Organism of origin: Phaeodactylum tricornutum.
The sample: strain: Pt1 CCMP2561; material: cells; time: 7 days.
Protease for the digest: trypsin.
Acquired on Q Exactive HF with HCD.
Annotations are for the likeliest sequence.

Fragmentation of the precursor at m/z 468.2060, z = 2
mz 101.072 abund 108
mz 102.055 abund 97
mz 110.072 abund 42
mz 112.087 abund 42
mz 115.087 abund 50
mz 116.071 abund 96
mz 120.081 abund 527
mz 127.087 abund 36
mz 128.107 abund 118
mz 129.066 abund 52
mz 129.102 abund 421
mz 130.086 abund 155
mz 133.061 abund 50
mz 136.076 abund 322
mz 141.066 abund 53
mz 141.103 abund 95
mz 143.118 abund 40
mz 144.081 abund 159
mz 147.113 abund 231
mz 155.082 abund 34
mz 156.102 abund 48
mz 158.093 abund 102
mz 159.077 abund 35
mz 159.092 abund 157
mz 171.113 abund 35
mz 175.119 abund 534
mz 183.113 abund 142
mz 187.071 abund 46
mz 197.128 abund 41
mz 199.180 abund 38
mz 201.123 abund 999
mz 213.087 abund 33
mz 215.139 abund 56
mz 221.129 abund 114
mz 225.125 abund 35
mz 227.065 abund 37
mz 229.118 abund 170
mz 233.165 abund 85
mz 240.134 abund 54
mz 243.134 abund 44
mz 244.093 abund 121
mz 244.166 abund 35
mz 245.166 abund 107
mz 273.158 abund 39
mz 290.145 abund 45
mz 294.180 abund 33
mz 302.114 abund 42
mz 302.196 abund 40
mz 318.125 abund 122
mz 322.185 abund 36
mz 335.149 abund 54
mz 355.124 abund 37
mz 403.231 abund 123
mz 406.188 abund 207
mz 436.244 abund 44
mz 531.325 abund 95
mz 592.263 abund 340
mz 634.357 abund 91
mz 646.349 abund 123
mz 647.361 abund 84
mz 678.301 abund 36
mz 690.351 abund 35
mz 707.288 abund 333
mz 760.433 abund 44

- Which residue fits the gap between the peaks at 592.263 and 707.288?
  A residue mass of 115.027, that of aspartate (D), matches the observed gap of 115.025.

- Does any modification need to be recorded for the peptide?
  Yes, it has carbamidomethylation on C6.

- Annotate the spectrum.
  y1 +R (175.119), y2 +C[+57.0215] (335.149), y3 +A (406.188), y4 +W (592.263), y5 +D (707.288), b2 +DL (229.118), y1-NH3 (158.093), y2-NH3 (318.125), a2 (201.123), imm R-NH3 (112.087), imm W (159.092)

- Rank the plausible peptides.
  DLDWAC[+57.0215]R
Reliability: 98%

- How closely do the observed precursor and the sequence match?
  By calculation the m/z is 468.2056, which means an error of +0.8 ppm.